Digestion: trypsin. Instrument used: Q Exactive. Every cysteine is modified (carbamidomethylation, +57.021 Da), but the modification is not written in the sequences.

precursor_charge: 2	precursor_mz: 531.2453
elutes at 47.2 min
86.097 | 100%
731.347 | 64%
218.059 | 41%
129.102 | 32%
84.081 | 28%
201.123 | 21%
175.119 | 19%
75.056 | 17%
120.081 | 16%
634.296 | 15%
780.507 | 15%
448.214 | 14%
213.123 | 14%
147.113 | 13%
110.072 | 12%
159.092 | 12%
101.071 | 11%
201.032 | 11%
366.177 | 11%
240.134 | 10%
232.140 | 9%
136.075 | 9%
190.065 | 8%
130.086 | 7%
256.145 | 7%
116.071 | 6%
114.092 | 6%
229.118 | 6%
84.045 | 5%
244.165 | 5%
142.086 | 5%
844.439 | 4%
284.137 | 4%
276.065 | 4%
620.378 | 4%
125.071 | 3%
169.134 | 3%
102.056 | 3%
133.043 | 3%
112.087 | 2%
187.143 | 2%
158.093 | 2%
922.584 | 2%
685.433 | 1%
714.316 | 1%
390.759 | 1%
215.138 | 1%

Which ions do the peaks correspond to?
175.119 = y1 | 232.140 = y2 | 448.214 = y4 | 634.296 = y5 | 731.347 = y6 | 366.177 = y6++ | 218.059 = b2 | 158.093 = y1-NH3 | 714.316 = y6-NH3 | 190.065 = a2 | 256.145 = int(PW-CO) | 284.137 = int(PW) | 84.045 = E-H2O immonium | 86.097 = L/I immonium | 102.056 = E immonium | 112.087 = R-NH3 immonium | 133.043 = C(cam) immonium | 159.092 = W immonium

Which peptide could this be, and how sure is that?
GCLPWSEGR (prob. 0.99)

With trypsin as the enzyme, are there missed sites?
It has none.

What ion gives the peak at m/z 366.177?
m/z 366.177 = y6++; the last 6 residues (PWSEGR), charge 2+.

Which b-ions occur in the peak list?
b2.